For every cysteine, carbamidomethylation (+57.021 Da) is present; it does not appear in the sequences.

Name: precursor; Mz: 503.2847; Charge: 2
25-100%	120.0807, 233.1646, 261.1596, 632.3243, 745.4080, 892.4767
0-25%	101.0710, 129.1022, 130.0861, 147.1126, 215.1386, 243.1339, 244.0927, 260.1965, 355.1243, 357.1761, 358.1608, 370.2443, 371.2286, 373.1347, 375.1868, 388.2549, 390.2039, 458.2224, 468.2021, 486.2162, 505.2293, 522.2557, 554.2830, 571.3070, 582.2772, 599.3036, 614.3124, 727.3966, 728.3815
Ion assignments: 147.1126 [y1]; 260.1965 [y2]; 388.2549 [y3]; 632.3243 [y5]; 745.4080 [y6]; 892.4767 [y7]; 261.1596 [b2]; 129.1022 [y1-18]; 130.0861 [y1-17]; 370.2443 [y3-18]; 371.2286 [y3-17]; 614.3124 [y5-18]; 727.3966 [y6-18]; 728.3815 [y6-17]; 233.1646 [a2]; 215.1386 [internal LE-28]; 243.1339 [internal LE]; 244.0927 [internal DQ]; 355.1243 [internal EDQ-18]; 357.1761 [internal DQL]; 358.1608 [internal LED]; 373.1347 [internal EDQ]; 390.2039 [internal FLE]; 486.2162 [internal LEDQ]; 505.2293 [internal FLED]; 101.0710 [imm. Q]; 120.0807 [imm. F]
Top hit: LFLEDQLK [99%]
Modified residues: none | Formula: C47H76N10O14 | Error: +0.6 ppm | Explained intensity: 94% | Observed mass: 1004.555 Da | Order not shown by the fragments: E4-D5

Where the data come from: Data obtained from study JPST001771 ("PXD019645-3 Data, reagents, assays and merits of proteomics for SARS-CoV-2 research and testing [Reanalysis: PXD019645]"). Experimental condition: material: cells. The digestion used trypsin. The mass spectrometer used for acquisition was Orbitrap Fusion Lumos.